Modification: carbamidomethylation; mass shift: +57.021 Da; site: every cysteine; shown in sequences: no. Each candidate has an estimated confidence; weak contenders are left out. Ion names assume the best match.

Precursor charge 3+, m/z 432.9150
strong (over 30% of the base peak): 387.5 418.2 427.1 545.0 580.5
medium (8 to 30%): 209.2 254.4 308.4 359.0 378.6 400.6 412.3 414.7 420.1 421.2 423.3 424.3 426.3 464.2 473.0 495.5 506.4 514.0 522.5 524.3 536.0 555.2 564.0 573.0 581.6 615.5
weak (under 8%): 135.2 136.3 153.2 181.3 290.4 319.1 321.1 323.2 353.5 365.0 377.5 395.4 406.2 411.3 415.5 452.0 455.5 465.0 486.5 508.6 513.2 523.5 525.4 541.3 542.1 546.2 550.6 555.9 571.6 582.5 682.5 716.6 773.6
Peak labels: 153.2: y1 +K[+6.0201], 473.0: b8++, 522.5: y9-H2O++, 418.2: b4-H2O, 564.0: b10-H2O++, 573.0: b10++ or y10-H2O++, 427.1: precursor-H2O+++
Best hit: K[+6.0201]TAEMNEK[+6.0201]LSK[+6.0201] (0.80)

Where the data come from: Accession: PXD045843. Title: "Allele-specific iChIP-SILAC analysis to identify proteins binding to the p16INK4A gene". Sample species: Homo sapiens. Sample details: strain: HCT116; material: cells; treatment: anti-FLAG immunoprecipitation (iChIP of p16INK4A locus). Proteolysis: trypsin. The spectra come from LTQ Orbitrap Velos, and fragmentation was by CID. Expect fragment mass errors of up to 0.5 m/z.